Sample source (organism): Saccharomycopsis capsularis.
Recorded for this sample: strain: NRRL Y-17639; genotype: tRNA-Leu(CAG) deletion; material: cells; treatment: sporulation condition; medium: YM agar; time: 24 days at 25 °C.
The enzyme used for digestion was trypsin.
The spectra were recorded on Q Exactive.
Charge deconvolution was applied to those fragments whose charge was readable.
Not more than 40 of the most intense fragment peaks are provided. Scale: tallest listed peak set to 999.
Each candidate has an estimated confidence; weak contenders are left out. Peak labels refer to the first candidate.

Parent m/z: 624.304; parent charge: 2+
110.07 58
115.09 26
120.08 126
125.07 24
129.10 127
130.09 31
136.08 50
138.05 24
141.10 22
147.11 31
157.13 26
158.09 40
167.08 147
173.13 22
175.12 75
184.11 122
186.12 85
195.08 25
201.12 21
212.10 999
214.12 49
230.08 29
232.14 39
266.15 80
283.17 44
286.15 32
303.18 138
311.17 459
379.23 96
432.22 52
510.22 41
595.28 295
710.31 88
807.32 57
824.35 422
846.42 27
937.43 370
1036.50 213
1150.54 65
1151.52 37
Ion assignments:
136.08,Imm-Y
158.09,y(1)-NH3+
175.12,y(1)+
184.11,a(2)+
186.12,internal NV-CO
195.08,b(2)-NH3+
212.10,b(2)+
214.12,internal NV
230.08,internal ND
232.14,y(2)+
283.17,a(3)+
286.15,y(3)-NH3+
303.18,y(3)+
311.17,b(3)+
432.22,y(4)+
595.28,y(5)+
710.31,y(6)+
807.32,y(7)-NH3+
824.35,y(7)+
937.43,y(8)+
1036.50,y(9)+
1150.54,y(10)+
Proposed peptide: PNVINDYEAGR
Conf.: 0.99
Runners-up: -
Modifications: none; Formula: C53H82N16O19; Matched intensity: 80%; Backbone bonds with an ion: 10 of 10; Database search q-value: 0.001; Protein: Multiprotein-bridging factor 1 (DASC09_013600, A0AAV5QHS5); Protein positions: 114-124; Precursor neutral mass: 1246.593 Da; Order taken from the database: none